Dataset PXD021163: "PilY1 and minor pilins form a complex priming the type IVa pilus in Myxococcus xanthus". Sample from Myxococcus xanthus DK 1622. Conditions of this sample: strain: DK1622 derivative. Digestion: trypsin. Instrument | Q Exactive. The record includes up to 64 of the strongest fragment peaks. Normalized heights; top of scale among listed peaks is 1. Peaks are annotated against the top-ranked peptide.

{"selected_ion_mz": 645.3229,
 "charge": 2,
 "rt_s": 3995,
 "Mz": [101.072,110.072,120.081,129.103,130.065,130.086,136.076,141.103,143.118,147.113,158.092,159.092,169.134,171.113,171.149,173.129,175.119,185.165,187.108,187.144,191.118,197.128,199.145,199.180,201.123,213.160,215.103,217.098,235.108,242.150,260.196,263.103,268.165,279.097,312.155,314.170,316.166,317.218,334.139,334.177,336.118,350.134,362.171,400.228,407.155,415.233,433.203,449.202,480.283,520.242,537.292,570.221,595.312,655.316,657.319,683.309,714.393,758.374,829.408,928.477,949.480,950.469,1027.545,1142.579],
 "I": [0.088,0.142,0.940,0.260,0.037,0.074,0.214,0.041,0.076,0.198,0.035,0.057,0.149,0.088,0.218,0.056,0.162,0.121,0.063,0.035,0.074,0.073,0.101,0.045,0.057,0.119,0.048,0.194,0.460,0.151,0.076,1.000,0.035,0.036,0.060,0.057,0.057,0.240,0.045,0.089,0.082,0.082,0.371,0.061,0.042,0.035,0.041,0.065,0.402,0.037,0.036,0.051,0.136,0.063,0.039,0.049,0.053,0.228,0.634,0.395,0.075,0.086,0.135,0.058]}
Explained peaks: 120.081 is F immonium | 129.103 is y1-H2O | 130.086 is y1-NH3 | 136.076 is Y immonium | 143.118 is internal VA-CO | 147.113 is y1 | 171.113 is internal VA | 171.149 is internal VV-CO | 187.108 is internal DV-CO | 199.145 is internal VV | 215.103 is internal DV | 235.108 is a2 | 260.196 is y2 | 263.103 is b2 | 279.097 is internal YD | 314.170 is internal DVV | 317.218 is y3 | 334.177 is a3 | 336.118 is internal DYG | 350.134 is internal AYD | 362.171 is b3 | 449.202 is internal VAYD | 480.283 is y4 | 595.312 is y5 | 758.374 is y6 | 829.408 is y7 | 928.477 is y8 | 1027.545 is y9 | 1142.579 is y10
Sequence: FDVVAYDYGLK - very high, 99%
Formula: C62H88N12O18; Theoretical neutral mass: 1288.6340 Da; Precursor error: -2.1 ppm; Explained intensity: 73%; Backbone bonds with an ion: 10 of 10; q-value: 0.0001; Protein match: Carbamoyl phosphate synthase small chain (carA, Q1D6L7); Location: 191-201